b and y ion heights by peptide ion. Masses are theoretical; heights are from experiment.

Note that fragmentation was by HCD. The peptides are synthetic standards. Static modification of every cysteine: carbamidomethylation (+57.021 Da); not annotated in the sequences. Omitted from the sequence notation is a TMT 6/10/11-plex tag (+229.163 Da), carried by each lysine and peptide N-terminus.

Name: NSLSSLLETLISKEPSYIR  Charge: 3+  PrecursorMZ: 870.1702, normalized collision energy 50
- 175.1190: 569 y1
- 288.2030: 60 y2
- 344.2131: 480 b1
- 431.2452: 869 b2
- 451.2664: 90 y3
- 538.2984: 40 y4
- 544.3292: 480 b3
- 631.3613: 619 b4
- 635.3511: 659 y5
- 718.3933: 999 b5
- 831.4774: 490 b6
- 944.5614: 160 b7
- 1073.6040: 100 b8
- 1121.6516: 30 y7
- 1174.6517: 60 b9
- 1208.6836: 70 y8
- 1321.7677: 50 y9
- 1434.8518: 30 y10

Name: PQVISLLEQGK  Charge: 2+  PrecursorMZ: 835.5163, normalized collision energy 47
- 327.2230: 40 b1
- 376.2757: 150 y1
- 433.2972: 210 y2
- 455.2816: 999 b2
- 554.3500: 470 b3
- 561.3558: 110 y3
- 667.4340: 190 b4
- 690.3984: 60 y4
- 754.4661: 190 b5
- 803.4824: 40 y5
- 867.5501: 40 b6
- 980.6342: 30 b7
- 1003.5985: 20 y7
- 1109.6768: 10 b8

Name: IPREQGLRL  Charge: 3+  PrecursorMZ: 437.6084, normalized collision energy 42
- 132.1019: 50 y1
- 288.2030: 80 y2
- 298.7077: 120 b3^2+
- 343.2543: 999 b1
- 363.2290: 60 b4^2+
- 401.2871: 30 y3
- 427.2583: 80 b5^2+
- 440.3070: 20 b2
- 455.7690: 260 b6^2+
- 458.3085: 160 y4
- 484.7854: 160 y8^2+
- 512.3110: 90 b7^2+
- 586.3671: 80 y5
- 715.4097: 70 y6
- 910.5308: 10 b6

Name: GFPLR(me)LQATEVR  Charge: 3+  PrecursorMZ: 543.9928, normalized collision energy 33
- 175.1190: 430 y1
- 274.1874: 999 y2
- 287.1917: 30 b1
- 403.2299: 10 y3
- 407.7605: 50 b5^2+
- 434.2601: 170 b2
- 504.2776: 40 y4
- 528.3318: 40 b7^2+
- 531.3129: 20 b3
- 563.8503: 50 b8^2+
- 575.3148: 110 y5
- 598.8591: 40 y10^2+
- 614.3742: 70 b9^2+
- 644.3969: 70 b4
- 672.3933: 20 y11^2+
- 678.8955: 749 b10^2+
- 703.3734: 80 y6
- 728.4297: 140 b11^2+
- 816.4574: 60 y7